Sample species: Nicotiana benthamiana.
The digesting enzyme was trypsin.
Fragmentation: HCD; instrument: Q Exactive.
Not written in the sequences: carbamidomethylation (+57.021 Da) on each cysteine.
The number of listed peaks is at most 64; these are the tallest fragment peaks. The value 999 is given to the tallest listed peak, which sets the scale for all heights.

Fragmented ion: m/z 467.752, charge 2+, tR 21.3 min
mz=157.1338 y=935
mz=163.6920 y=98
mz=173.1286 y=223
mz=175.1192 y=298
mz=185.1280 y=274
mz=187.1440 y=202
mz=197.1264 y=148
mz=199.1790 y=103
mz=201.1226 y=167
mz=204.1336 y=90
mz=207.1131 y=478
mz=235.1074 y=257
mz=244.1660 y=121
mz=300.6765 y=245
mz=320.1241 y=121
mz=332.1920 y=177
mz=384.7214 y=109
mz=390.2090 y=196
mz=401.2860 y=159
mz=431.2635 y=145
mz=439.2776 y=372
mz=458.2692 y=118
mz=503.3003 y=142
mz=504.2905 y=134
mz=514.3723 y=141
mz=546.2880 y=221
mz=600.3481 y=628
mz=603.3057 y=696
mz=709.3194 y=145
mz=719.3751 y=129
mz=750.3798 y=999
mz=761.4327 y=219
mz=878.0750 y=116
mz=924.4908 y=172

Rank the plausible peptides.
ALFGDVQGK
Reliability: high, 99%
Close rivals: none found

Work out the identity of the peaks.
m/z 204.1336: y2
m/z 431.2635: y4
m/z 546.2880: y5
m/z 750.3798: y7
m/z 185.1280: b2
m/z 332.1920: b3
m/z 603.3057: b6
m/z 157.1338: a2
m/z 320.1241: int FGD